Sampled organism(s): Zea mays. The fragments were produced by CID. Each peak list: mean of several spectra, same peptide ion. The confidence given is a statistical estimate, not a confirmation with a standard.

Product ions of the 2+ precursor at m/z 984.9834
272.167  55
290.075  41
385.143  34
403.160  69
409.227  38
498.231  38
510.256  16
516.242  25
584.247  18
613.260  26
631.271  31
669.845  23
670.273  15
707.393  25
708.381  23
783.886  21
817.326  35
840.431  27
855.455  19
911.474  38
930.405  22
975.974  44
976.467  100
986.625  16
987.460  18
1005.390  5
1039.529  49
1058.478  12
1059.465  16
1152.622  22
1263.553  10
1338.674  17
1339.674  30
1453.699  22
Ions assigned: 272.17 y2, 409.23 y3, 707.39 y6, 911.47 y8, 1039.53 y9, 1152.62 y10, 1338.67 y12, 669.85 y12^2, 1453.70 y13, 783.89 y14^2, 840.43 y15^2, 290.08 b2, 403.16 b3, 516.24 b4, 631.27 b5, 817.33 b7, 930.41 b8, 1058.48 b9, 385.14 b3-18, 498.23 b4-18, 613.26 b5-18, 670.27 b6-18, 975.97 precursor-18^2, 976.47 precursor-17^2, 1059.47 b9 13C
Putative IDs:
  EC(cam)LIDGELQGFGQLHPR, 0.99
PTMs: carbamidomethylation on C2; Chemical formula: C85H133N25O27S; Share of listed intensity explained: 85%; Stretches of unproven order: E1-C2, G6-E7, G10-F11, G12-L14, P16-R17